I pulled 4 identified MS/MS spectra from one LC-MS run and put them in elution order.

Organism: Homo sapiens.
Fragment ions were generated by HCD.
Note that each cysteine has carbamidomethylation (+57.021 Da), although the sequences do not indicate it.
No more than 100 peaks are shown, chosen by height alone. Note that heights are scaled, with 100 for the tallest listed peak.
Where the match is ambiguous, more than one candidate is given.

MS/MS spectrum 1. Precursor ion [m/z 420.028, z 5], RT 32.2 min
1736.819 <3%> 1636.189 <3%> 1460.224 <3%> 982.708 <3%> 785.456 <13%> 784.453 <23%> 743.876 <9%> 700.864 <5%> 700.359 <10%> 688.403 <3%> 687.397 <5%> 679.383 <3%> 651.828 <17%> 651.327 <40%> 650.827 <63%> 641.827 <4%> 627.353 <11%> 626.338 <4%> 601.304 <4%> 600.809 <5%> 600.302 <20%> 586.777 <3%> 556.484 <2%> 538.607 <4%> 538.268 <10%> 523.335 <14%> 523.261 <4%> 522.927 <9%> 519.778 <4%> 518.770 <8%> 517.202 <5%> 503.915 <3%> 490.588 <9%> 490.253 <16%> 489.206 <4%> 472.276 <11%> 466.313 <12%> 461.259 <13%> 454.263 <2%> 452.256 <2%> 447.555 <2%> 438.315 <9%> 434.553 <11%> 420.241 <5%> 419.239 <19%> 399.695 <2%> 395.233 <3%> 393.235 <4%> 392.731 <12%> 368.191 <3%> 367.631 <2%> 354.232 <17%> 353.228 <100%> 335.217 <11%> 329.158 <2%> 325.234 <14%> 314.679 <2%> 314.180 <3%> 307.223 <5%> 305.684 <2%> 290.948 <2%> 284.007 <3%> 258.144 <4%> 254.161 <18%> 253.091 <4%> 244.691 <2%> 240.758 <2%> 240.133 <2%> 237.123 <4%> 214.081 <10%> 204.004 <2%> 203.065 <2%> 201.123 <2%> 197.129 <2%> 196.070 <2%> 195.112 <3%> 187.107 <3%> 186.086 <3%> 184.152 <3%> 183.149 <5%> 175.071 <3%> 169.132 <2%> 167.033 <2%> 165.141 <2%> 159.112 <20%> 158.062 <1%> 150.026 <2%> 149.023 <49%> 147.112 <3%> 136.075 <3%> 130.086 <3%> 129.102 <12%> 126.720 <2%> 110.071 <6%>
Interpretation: RPVIGSSVTYDHPSKPVEK
Conf.: confident, 99%
Modifications: none | Bonds covered: 14 of 18
Fragment assignments: 110.071 = imm. H; 129.102 = y1-H2O; 130.086 = y1-NH3; 136.075 = imm. Y; 147.112 = y1; 159.112 = SV-CO internal; 169.132 = PV-CO internal; 175.071 = SS internal; 187.107 = SV internal; 197.129 = PV internal; 201.123 = VT internal; 253.091 = DH internal; 254.161 = b2; 258.144 = y2-H2O; 305.684 = b6++; 325.234 = a3; 335.217 = b3-H2O; 353.228 = b3; 354.232 = b3 isotope; 392.731 = y7++; 393.235 = y7++ isotope; 438.315 = a4; 452.256 = y8-H2O++; 454.263 = y4-H2O; 461.259 = y8++; 466.313 = b4; 472.276 = y4; 517.202 = TYDH internal; 518.770 = y9++; 523.335 = b5; 600.302 = y10++; 600.809 = y10++ isotope; 641.827 = y11-H2O++; 650.827 = y11++; 651.327 = y11++ isotope; 651.828 = y11++ 2nd isotope; 679.383 = b7-H2O; 687.397 = y6; 688.403 = y6 isotope; 700.359 = y12++; 700.864 = y12++ isotope; 743.876 = y13++; 784.453 = y7; 785.456 = y7 isotope

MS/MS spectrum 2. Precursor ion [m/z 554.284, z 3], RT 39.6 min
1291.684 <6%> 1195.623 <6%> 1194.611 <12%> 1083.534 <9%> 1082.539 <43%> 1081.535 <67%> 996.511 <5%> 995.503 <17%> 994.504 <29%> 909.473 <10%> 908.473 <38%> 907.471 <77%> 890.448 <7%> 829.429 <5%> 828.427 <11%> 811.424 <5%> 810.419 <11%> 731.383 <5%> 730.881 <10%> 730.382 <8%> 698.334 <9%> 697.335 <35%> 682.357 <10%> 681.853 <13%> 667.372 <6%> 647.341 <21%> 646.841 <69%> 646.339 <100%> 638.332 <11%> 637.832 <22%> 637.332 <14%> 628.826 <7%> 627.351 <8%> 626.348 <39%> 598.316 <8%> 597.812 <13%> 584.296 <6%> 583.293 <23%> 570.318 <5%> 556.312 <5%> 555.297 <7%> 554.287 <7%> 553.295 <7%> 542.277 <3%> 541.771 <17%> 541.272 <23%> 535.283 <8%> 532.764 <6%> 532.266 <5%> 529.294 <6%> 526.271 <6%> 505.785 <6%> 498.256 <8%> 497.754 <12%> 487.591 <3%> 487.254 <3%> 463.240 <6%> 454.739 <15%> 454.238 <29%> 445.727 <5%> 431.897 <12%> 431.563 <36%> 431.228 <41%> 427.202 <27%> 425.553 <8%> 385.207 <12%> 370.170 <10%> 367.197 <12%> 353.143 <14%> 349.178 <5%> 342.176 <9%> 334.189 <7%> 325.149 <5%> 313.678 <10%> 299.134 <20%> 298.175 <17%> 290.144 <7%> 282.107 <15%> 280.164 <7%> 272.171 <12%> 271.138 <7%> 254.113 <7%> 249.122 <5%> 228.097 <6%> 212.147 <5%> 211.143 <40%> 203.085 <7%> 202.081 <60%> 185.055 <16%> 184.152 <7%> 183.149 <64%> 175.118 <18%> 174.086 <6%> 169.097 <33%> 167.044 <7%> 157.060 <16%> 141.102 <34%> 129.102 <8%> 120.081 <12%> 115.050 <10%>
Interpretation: SNPAPLSSPLNGVHDR
Conf.: confident, 99%
Modifications: none | Bonds covered: 14 of 15
Fragment assignments: 141.102 = PA-CO internal; 169.097 = PA internal; 174.086 = a2; 175.118 = y1; 183.149 = PL-CO internal; 184.152 = PL-CO internal isotope; 185.055 = b2-NH3; 202.081 = b2; 203.085 = b2 isotope; 211.143 = PL internal; 212.147 = PL internal isotope; 271.138 = a3; 280.164 = PLS-H2O internal; 282.107 = b3-NH3; 290.144 = y2; 298.175 = PLS internal; 299.134 = b3; 342.176 = a4; 353.143 = b4-NH3; 370.170 = b4; 385.207 = PLSS internal; 427.202 = y3; 445.727 = y8-NH3++; 454.238 = y8++; 454.739 = y8++ isotope; 487.254 = y14+++; 487.591 = y14+++ isotope; 497.754 = y9++; 498.256 = y9++ isotope; 526.271 = y4; 532.266 = y10-H2O++; 532.764 = y10-H2O++ isotope; 541.272 = y10++; 541.771 = y10++ isotope; 542.277 = y10++ 2nd isotope; 553.295 = PAPLSS internal; 554.287 = precursor+++; 583.293 = y5; 584.296 = y5 isotope; 597.812 = y11++; 598.316 = y11++ isotope; 637.332 = y12-H2O++; 637.832 = y12-H2O++ isotope; 638.332 = y12-H2O++ 2nd isotope; 646.339 = y12++; 646.841 = y12++ isotope; 647.341 = y12++ 2nd isotope; 681.853 = y13++; 682.357 = y13++ isotope; 697.335 = y6; 698.334 = y6 isotope; 730.382 = y14++; 730.881 = y14++ isotope; 731.383 = y14++ 2nd isotope; 810.419 = y7; 811.424 = y7 isotope; 890.448 = y8-NH3; 907.471 = y8; 908.473 = y8 isotope; 909.473 = y8 2nd isotope; 994.504 = y9; 995.503 = y9 isotope; 996.511 = y9 2nd isotope; 1081.535 = y10; 1082.539 = y10 isotope; 1083.534 = y10 2nd isotope; 1194.611 = y11; 1195.623 = y11 isotope

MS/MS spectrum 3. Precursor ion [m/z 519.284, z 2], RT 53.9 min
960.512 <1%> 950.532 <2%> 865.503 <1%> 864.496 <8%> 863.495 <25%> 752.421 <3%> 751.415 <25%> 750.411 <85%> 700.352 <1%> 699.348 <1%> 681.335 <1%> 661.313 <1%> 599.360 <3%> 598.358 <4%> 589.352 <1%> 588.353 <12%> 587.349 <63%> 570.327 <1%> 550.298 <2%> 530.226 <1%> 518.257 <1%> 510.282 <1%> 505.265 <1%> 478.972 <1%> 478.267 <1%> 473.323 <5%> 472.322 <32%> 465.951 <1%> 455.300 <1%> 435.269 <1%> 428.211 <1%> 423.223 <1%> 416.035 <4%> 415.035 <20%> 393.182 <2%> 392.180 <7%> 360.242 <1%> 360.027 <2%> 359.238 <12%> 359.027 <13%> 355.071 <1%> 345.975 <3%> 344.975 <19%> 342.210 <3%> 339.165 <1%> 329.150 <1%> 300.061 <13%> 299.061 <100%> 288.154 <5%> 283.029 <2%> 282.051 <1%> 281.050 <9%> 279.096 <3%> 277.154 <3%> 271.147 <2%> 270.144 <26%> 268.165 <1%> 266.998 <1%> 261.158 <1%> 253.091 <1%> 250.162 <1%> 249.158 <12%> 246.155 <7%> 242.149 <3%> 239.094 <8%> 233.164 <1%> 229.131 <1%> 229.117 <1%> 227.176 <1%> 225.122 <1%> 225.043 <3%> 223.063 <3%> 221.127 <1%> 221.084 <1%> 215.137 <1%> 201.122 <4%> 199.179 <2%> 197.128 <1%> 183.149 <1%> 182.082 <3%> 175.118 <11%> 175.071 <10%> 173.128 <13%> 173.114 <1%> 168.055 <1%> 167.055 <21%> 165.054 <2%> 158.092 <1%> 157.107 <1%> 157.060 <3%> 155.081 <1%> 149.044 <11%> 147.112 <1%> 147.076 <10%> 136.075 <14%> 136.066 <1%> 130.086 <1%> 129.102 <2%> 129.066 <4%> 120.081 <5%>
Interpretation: SSLYDILAR
Conf.: confident, 99%
Modifications: none | Bonds covered: 8 of 8
Fragment assignments: 136.075 = imm. Y; 147.076 = a2; 157.060 = b2-H2O; 157.107 = y1-H2O; 158.092 = y1-NH3; 173.128 = SL-CO internal; 175.071 = b2; 175.118 = y1; 199.179 = IL-CO internal; 201.122 = SL internal; 227.176 = IL internal; 229.117 = DI internal; 229.131 = y2-NH3; 246.155 = y2; 249.158 = LY-CO internal; 250.162 = LY-CO internal isotope; 270.144 = b3-H2O; 271.147 = b3-H2O isotope; 277.154 = LY internal; 279.096 = YD internal; 288.154 = b3; 342.210 = y3-NH3; 359.238 = y3; 360.242 = y3 isotope; 392.180 = LYD internal; 393.182 = LYD internal isotope; 455.300 = y4-NH3; 472.322 = y4; 473.323 = y4 isotope; 505.265 = LYDI internal; 510.282 = precursor-H2O++; 570.327 = y5-NH3; 587.349 = y5; 588.353 = y5 isotope; 589.352 = y5 2nd isotope; 661.313 = b6-H2O; 750.411 = y6; 751.415 = y6 isotope; 752.421 = y6 2nd isotope; 863.495 = y7; 864.496 = y7 isotope; 865.503 = y7 2nd isotope; 950.532 = y8

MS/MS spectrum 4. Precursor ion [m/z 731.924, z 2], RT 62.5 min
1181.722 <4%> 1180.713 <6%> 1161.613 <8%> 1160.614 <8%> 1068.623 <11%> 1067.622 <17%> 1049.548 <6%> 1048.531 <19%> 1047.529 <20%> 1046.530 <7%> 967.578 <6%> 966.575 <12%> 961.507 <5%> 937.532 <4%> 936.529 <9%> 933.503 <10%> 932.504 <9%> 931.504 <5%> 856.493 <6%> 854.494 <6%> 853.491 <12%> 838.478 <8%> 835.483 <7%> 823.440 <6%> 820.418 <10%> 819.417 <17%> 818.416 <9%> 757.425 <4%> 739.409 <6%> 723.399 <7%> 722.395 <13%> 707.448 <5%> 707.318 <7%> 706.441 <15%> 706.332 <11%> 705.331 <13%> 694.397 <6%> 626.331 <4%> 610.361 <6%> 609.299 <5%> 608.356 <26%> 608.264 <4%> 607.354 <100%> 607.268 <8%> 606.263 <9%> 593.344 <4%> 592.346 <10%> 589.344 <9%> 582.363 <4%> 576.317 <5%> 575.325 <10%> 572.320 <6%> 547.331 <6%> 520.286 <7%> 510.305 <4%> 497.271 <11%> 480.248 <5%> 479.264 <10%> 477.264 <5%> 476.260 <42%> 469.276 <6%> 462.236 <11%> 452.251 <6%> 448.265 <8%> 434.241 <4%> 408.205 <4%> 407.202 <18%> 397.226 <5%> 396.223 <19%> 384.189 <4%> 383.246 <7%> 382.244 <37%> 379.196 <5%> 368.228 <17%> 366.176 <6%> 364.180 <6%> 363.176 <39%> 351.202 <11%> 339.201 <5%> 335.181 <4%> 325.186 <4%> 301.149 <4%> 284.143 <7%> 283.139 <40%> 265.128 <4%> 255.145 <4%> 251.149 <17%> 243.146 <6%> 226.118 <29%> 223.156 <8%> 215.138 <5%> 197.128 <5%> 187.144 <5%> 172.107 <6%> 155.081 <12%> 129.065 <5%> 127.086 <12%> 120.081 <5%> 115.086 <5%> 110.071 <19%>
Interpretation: GPQLTLFVPQHIL
Conf.: confident, 99%
Modifications: none | Bonds covered: 9 of 12
Fragment assignments: 110.071 = imm. H; 120.081 = imm. F; 127.086 = a2; 155.081 = b2; 187.144 = LT-CO internal; 197.128 = VP internal; 215.138 = LT internal; 223.156 = HI-CO internal; 226.118 = PQ internal; 251.149 = HI internal; 255.145 = a3; 265.128 = b3-H2O; 283.139 = b3; 284.143 = b3 isotope; 325.186 = VPQ internal; 339.201 = PQL internal; 363.176 = PQH internal; 364.180 = PQH internal isotope; 368.228 = a4; 379.196 = b4-NH3; 382.244 = y3; 383.246 = y3 isotope; 396.223 = b4; 397.226 = b4 isotope; 469.276 = a5; 476.260 = PQHI internal; 477.264 = PQHI internal isotope; 479.264 = b5-H2O; 480.248 = b5-NH3; 497.271 = b5; 510.305 = y4; 582.363 = a6; 592.346 = b6-H2O; 607.354 = y5; 608.356 = y5 isotope; 610.361 = b6; 739.409 = b7-H2O; 757.425 = b7; 838.478 = b8-H2O; 853.491 = y7; 854.494 = y7 isotope; 856.493 = b8; 966.575 = y8; 967.578 = y8 isotope; 1067.622 = y9; 1068.623 = y9 isotope; 1180.713 = y10; 1181.722 = y10 isotope